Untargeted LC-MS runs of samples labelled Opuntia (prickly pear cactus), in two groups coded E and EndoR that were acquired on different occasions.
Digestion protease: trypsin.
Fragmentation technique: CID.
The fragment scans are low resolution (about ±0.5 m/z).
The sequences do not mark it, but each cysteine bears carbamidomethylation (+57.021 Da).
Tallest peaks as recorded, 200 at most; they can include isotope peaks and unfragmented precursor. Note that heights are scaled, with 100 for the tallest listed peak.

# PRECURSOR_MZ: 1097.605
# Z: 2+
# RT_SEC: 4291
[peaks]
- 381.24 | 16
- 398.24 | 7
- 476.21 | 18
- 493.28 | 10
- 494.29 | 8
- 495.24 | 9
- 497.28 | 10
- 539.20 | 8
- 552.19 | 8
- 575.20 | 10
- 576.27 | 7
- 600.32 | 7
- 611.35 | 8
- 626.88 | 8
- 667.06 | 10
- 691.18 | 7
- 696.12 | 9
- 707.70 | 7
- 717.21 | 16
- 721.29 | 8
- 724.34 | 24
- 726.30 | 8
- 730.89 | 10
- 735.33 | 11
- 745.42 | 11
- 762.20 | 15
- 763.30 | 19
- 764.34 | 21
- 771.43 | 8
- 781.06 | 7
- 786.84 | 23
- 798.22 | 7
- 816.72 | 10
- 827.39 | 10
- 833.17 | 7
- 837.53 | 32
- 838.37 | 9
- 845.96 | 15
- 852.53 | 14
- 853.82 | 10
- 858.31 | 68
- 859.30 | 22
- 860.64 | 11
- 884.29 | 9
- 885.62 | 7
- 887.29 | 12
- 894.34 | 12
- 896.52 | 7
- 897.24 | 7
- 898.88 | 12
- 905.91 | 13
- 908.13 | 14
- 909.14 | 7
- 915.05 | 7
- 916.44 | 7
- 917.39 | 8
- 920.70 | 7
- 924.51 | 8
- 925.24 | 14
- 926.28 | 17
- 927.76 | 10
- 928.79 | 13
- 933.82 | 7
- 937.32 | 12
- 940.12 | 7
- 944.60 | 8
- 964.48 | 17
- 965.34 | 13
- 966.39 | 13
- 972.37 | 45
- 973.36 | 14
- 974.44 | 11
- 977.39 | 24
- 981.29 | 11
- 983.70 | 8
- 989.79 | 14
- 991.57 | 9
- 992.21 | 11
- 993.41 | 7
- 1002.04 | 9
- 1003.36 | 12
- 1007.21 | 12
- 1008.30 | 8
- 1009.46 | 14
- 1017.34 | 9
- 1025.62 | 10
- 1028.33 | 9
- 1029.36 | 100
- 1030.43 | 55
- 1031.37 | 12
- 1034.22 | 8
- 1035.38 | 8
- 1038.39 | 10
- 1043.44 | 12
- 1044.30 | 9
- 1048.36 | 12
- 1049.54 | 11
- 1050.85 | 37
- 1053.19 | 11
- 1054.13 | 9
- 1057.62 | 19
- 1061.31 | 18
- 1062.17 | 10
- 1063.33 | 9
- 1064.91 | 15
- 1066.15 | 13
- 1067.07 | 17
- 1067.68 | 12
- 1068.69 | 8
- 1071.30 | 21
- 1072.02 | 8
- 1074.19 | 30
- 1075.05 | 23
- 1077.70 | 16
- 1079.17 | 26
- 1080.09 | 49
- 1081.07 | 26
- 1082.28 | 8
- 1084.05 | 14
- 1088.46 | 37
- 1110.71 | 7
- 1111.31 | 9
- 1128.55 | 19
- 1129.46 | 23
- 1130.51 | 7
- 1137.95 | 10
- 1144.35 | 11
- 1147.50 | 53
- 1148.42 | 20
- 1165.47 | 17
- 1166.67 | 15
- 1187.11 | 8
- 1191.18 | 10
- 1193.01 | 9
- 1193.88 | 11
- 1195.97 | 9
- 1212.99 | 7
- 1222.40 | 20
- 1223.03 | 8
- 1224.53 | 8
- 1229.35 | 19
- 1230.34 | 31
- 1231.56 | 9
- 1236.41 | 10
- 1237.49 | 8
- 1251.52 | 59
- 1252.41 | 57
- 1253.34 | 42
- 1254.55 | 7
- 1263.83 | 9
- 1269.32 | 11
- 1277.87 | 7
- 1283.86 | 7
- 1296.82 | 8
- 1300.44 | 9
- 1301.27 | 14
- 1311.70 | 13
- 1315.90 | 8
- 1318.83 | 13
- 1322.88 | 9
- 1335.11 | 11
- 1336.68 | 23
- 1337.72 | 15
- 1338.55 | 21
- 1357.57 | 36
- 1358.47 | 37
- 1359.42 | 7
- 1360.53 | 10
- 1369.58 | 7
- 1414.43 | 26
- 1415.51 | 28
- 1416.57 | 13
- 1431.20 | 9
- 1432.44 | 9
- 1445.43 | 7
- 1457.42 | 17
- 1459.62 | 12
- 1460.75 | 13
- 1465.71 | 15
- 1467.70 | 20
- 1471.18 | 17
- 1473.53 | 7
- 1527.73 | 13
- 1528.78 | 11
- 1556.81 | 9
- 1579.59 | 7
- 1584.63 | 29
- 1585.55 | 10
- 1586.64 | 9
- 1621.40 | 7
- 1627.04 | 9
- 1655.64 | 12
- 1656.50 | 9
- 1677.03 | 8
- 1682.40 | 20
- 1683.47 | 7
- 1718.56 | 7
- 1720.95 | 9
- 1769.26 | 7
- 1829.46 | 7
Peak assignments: 476.21 (y4), 575.20 (y5), 858.31 (y8), 972.37 (y9), 1029.36 (y10), 1128.55 (y11), 1357.57 (y14), 1527.73 (y16), 764.34 (y16^2), 1584.63 (y17), 539.20 (b6), 724.34 (b9), 837.53 (b10), 894.34 (b11), 1336.68 (b16), 1147.50 (b14-18), 398.24 (a5), 1088.46 (precursor-18^2), 838.37 (b10 13C), 859.30 (y8 13C), 973.36 (y9 13C), 1030.43 (y10 13C), 1148.42 (b14-18 13C), 1337.72 (b16 13C), 1358.47 (y14 13C), 1528.78 (y16 13C), 1585.55 (y17 13C)
Sequence: IAAGLIAGGIGATVGNPADVAMVR, probability 99%
Modifications: none; Elemental formula: C95H164N28O29S; Intensity explained: 26%; Observed mass: 2193.195 Da; Stretches of unproven order: I1-I6, A12-T13, P17-D19, A21-R24